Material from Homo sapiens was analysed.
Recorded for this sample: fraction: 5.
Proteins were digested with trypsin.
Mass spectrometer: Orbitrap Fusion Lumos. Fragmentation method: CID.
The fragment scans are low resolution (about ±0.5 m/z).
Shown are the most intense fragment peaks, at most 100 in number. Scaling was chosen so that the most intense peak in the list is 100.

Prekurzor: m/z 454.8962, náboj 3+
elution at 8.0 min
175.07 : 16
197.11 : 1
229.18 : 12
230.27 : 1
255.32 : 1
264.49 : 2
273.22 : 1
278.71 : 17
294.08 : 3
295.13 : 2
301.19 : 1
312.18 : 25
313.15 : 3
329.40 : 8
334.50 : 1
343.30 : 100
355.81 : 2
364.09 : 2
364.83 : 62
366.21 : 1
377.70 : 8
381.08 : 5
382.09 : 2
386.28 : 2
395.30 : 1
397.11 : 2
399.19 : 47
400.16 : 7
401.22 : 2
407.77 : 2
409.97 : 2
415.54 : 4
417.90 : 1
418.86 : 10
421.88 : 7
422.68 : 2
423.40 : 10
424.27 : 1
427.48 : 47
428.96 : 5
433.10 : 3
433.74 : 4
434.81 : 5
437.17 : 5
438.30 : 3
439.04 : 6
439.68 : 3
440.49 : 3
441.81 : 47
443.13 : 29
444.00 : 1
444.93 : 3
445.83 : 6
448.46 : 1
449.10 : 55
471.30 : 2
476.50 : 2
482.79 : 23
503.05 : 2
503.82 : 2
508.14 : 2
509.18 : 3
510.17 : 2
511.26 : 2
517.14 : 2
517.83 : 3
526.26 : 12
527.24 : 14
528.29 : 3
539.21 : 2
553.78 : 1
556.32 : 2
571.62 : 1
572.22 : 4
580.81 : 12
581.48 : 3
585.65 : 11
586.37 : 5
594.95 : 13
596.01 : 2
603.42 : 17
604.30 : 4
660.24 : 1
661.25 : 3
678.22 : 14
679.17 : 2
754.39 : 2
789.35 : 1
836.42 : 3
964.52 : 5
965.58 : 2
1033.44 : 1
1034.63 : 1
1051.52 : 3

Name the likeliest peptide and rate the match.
{"(tmt)-ARVEC(triox)QSHR": "90%"}

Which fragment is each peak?
ion	m/z
b(4) 2+	343.30
prec-H2O 3+	449.10
y(3)	399.19
y(2)	312.18
b(6) 2+	482.79
b(3) 2+	278.71
y(1)	175.07
y(4)	527.24
y(5)	678.22
b(8) 2+	594.95
b(7) 2+	526.26
b(2) 2+	229.18
b(8)-H2O 2+	585.65
b(5) 2+	418.86
y(3) M+1	400.16
y(3)-H2O	381.08
b(6)	964.52
y(5)-NH3	661.25
b(5)	836.42
b(7)	1051.52
y(5) M+1	679.17
b(3)	556.32
b(6) M+1	965.58

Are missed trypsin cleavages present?
Uncut after R2; total 1.

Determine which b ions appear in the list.
b2, b3, b4, b5, b6, b7 and b8.